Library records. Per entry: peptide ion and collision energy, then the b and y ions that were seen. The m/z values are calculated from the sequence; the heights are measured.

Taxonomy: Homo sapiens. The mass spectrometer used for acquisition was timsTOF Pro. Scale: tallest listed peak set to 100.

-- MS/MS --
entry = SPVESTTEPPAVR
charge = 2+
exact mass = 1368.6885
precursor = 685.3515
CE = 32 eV
m/z|rel. int. [%]|label
284.160|24|b3
413.203|100|b4
442.277|29|y4
500.235|30|b5
539.330|77|y5
601.283|10|b6
668.373|28|y6
769.420|23|y7
831.373|14|b8
870.468|44|y8
957.500|23|y9
1086.543|37|y10
1185.611|23|y11

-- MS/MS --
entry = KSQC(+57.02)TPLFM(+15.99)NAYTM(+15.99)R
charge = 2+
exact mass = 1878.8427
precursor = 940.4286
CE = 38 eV
m/z|rel. int. [%]|label
504.223|31|b4
605.271|100|b5
918.381|94|y7
962.476|31|b8
1275.586|46|y10
1376.634|30|y11

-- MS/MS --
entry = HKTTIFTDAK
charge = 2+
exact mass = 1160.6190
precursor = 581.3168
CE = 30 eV
m/z|rel. int. [%]|label
218.150|60|y2
266.161|84|b2
333.177|53|y3
434.225|47|y4
468.257|36|b4
581.293|62|y5
581.341|50|b5
694.377|10|y6
728.409|44|b6
795.425|22|y7
829.457|26|b7
896.472|100|y8
944.484|12|b8
1015.521|42|b9
1024.567|41|y9

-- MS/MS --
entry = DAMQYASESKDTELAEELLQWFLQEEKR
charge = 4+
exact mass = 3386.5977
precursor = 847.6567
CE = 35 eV
m/z|rel. int. [%]|label
318.112|53|b3
432.257|23|y3
446.170|59|b4
568.298|29|y8++
609.234|82|b5
613.753|100|b11++
632.328|71|y9++
688.870|82|y10++
689.358|26|y5
728.798|53|b13++
745.412|54|y11++
802.442|12|y6
809.933|82|y12++
820.859|12|b15++
874.454|55|y13++
885.380|63|b16++
909.973|29|y14++
949.510|65|y7
949.902|50|b17++
966.515|55|y15++
1031.036|26|y16++
1135.589|35|y8
1139.073|74|y18++
1226.499|51|b11
1246.637|73|y20++
1263.648|33|y9
1293.589|55|b22++
1376.732|54|y10
1489.816|24|y11
1569.674|24|b14
1640.711|27|b15

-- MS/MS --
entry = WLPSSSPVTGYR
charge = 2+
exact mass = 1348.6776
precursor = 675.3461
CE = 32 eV
m/z|rel. int. [%]|label
300.171|59|b2
338.182|46|y2
395.204|46|y3
496.251|40|y4
595.320|22|y5
658.320|21|b6
692.373|47|y6
779.405|100|y7
866.437|96|y8
953.469|42|y9
955.488|51|b9
1050.521|99|y10
1163.605|20|y11

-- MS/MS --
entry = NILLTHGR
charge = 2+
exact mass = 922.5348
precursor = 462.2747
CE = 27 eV
m/z|rel. int. [%]|label
341.218|7|b3
369.199|33|y3
470.247|100|y4
583.331|32|y5
696.415|54|y6

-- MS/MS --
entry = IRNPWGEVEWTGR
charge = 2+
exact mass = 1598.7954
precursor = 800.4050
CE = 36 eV
m/z|rel. int. [%]|label
481.288|44|b4
519.267|71|y4
648.310|37|y5
724.389|100|b6
747.378|48|y6
853.432|52|b7
1081.542|40|b9
1216.575|35|y10
1330.617|15|y11
1368.670|15|b11

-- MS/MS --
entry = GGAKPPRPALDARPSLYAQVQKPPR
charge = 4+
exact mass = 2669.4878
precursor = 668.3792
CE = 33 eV
m/z|rel. int. [%]|label
497.319|35|y4
530.799|80|b11++
625.378|15|y5
644.368|46|b13++
664.389|57|b7
692.894|22|b14++
724.446|42|y6
792.952|32|b16++
874.484|40|b17++
910.002|69|b18++
974.032|47|b19++
1023.566|100|b20++
1060.590|30|b11
1383.774|26|y12

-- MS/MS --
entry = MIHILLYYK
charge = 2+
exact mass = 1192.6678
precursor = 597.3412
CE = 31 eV
m/z|rel. int. [%]|label
310.176|19|y2
382.191|100|b3
473.239|18|y3
495.275|12|b4
586.324|10|y4
608.359|32|b5
699.408|36|y5
721.443|6|b6
812.492|29|y6
884.506|15|b7
949.551|35|y7
1062.635|17|y8

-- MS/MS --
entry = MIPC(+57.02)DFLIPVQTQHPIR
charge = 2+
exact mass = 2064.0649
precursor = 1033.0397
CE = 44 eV
m/z|rel. int. [%]|label
877.395|83|b7
879.480|22|y7
990.479|88|b8
1075.601|100|y9
1188.685|22|y10
1448.837|27|y12

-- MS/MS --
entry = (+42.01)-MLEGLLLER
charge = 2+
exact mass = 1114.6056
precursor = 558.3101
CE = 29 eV
m/z|rel. int. [%]|label
417.246|51|y3
530.330|94|y4
586.291|68|b5
643.414|100|y5
700.435|77|y6
812.459|81|b7

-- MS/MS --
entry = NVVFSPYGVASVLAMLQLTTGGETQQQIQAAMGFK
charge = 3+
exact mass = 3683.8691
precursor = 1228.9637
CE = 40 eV
m/z|rel. int. [%]|label
313.187|35|b3
351.203|60|y3
460.255|32|b4
482.243|88|y4
547.287|56|b5
553.280|84|y5
624.317|85|y6
625.322|30|y11++
675.845|89|y12++
752.376|100|y7
797.388|49|y15++
864.425|25|b8
865.460|65|y8
898.436|77|y17++
963.493|71|b9
993.519|11|y9
1019.007|26|y19++
1034.531|41|b10
1075.549|61|y20++
1121.577|32|y10
1141.069|65|y21++
1176.588|11|y22++
1220.631|31|b12
1233.130|12|y23++
1249.636|59|y11
1282.664|76|y24++
1333.715|30|b13
1350.683|41|y12
1361.699|45|y26++
1404.752|12|b14
1411.233|27|y27++
1439.744|11|y28++
1479.726|44|y13
1535.793|48|b15
1536.748|54|y14
1593.769|67|y15
1613.318|22|y31++
1648.877|52|b16

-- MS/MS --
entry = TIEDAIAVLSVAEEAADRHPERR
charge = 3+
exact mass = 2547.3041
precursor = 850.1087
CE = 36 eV
m/z|rel. int. [%]|label
425.741|75|y6++
530.246|100|b5
643.330|83|b6
694.374|64|y5
714.367|56|b7
718.853|82|y12++
768.387|87|y13++
811.903|78|y14++
813.435|51|b8
850.475|57|y6
868.445|61|y15++
917.980|40|y16++
953.498|71|y17++
1010.040|52|y18++
1045.559|69|y19++
1103.072|91|y20++
1167.594|62|y21++
1224.135|57|y22++